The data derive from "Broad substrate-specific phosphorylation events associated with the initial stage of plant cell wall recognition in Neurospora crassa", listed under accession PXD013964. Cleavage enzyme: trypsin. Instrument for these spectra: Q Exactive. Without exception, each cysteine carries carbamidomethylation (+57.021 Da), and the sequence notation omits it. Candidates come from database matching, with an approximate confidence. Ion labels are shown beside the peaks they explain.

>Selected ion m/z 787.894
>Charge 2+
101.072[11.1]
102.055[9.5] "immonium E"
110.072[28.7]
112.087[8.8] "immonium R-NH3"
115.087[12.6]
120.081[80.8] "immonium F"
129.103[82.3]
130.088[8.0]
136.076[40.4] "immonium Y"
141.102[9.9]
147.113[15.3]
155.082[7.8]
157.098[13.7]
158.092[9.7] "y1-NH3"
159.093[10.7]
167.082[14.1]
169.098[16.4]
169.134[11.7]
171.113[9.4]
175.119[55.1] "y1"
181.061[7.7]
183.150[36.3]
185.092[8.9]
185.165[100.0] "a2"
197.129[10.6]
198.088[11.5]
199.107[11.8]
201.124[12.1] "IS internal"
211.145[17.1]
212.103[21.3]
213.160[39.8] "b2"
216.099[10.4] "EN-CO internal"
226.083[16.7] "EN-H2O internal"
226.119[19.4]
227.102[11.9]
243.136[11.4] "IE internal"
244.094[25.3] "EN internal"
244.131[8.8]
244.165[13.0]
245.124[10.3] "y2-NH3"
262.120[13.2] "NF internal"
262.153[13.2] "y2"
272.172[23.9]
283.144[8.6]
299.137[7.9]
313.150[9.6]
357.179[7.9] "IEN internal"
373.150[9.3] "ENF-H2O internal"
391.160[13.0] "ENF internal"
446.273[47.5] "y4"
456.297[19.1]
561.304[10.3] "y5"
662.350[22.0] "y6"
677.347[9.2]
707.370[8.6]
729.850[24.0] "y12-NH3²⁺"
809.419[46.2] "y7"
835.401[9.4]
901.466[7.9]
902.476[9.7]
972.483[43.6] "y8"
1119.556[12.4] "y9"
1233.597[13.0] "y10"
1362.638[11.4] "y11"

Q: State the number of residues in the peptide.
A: Residue count: 13.

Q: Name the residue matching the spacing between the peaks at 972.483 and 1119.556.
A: gap=147.073; residue=phenylalanine (F); residue mass=147.068

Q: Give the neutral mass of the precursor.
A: 1573.773 Da, where the mass equals 2 times (m/z − 1.00728).

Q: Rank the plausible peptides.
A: VIENFYFTDAISR (0.99)

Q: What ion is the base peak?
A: At m/z 185.165 the ion is a2, which denotes the first 2 residues (VI), charge 1+, minus CO.

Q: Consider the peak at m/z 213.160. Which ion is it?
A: The signal at m/z 213.160 corresponds to b2, namely the first 2 residues (VI), charge 1+.

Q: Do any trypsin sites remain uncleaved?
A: Zero missed sites.